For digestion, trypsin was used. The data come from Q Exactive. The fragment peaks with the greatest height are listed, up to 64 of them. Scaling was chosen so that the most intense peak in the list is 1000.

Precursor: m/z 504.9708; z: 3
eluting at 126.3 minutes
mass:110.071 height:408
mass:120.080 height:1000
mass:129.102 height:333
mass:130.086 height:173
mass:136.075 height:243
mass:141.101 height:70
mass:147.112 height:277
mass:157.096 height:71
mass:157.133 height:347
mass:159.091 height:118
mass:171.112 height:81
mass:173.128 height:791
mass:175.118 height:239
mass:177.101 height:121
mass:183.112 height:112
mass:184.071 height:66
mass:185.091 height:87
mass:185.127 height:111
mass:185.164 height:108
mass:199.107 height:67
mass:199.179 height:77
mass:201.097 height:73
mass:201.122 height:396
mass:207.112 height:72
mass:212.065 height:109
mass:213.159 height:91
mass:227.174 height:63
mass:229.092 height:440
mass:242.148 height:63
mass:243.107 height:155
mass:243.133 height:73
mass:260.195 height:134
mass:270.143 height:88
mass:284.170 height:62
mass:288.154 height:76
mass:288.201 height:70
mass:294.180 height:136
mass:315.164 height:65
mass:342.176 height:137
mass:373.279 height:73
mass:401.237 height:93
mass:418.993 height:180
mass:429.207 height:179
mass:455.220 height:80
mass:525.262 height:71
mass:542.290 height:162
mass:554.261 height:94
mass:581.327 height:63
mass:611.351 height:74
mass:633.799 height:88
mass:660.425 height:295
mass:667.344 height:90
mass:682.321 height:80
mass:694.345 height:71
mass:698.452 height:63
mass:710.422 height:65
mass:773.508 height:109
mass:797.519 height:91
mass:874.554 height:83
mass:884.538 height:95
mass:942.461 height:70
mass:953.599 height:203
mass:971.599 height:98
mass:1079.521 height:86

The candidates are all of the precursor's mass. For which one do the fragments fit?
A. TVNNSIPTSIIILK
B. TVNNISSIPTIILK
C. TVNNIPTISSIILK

C fits best. Tally of matched b and y ions: 6 for A, 8 for B and 11 for C.

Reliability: 0.99
Peak identities:
m/z 147.112: y1+
m/z 260.195: y2+
m/z 373.279: y3+
m/z 660.425: y6+
m/z 773.508: y7+
m/z 874.554: y8+
m/z 971.599: y9+
m/z 201.122: b2+
m/z 315.164: b3+
m/z 429.207: b4+
m/z 542.290: b5+
m/z 129.102: y1-H2O+
m/z 130.086: y1-NH3+
m/z 953.599: y9-H2O+
m/z 183.112: b2-H2O+
m/z 525.262: b5-NH3+
m/z 173.128: a2+
m/z 270.143: internal ISS-H2O
m/z 288.154: internal ISS
m/z 342.176: internal NNI
m/z 401.237: internal ISSI